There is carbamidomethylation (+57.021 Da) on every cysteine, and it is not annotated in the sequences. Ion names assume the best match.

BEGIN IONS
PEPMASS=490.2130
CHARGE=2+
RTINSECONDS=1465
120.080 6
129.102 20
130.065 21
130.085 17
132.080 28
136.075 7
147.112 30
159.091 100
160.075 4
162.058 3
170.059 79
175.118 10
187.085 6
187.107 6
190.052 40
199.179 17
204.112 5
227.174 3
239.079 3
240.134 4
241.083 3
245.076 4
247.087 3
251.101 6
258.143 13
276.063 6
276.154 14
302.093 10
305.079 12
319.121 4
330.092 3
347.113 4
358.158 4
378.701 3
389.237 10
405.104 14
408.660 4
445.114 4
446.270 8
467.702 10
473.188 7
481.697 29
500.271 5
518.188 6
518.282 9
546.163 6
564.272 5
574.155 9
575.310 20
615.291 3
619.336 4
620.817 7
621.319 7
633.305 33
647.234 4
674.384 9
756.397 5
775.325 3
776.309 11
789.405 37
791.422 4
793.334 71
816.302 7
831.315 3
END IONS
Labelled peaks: 129.10 y1-H2O; 130.09 y1-NH3; 147.11 y1; 159.09 immonium W; 245.08 int(DE); 258.14 y2-H2O; 276.06 int(CD); 276.15 y2; 319.12 a2; 347.11 b2; 358.16 int(DEL); 389.24 y3; 405.10 int(CDE); 481.70 p-NH3++; 500.27 y4-H2O; 518.19 int(CDEL); 518.28 y4; 615.29 y5-H2O; 633.31 y5; 775.33 y6-H2O; 776.31 y6-NH3; 793.33 y6
Top candidate: WCDELEK
Confidence: 99%
Calculated monoisotopic mass: 978.4117 Da; Mass error: -0.2 ppm; Matched intensity: 48%; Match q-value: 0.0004; Precursor neutral mass: 978.411 Da

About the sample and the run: The sample originates from Caenorhabditis elegans. Recorded for this sample: material: embryos; treatment: heat stress (26 °C); extract: GFP-Trap immunoprecipitation. The protein sample was treated with trypsin for digestion. Tandem mass spectra were obtained on Orbitrap Exploris 480 by means of HCD fragmentation.